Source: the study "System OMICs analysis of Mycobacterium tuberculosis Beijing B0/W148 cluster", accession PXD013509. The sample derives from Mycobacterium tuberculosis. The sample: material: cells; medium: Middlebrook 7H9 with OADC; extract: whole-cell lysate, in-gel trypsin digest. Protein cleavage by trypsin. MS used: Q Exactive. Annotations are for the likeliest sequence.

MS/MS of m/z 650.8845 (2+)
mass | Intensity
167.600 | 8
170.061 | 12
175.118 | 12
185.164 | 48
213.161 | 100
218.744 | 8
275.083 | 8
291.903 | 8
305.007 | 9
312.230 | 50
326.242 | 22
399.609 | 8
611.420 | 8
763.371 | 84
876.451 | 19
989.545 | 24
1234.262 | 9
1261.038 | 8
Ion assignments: y1 = 175.118 | y6 = 763.371 | y7 = 876.451 | y8 = 989.545 | b2 = 213.161 | b3 = 312.230 | a2 = 185.164 | int. LVI = 326.242
Peptide call: VLVIIPTFNER - near certain
PTMs: none
Chemical formula: C61H101N15O16
Error: -0.5 ppm
Matched intensity: 81%
Backbone bonds with an ion: 5 of 10
Taxon: Mycobacterium tuberculosis
Precursor neutral mass: 1299.754 Da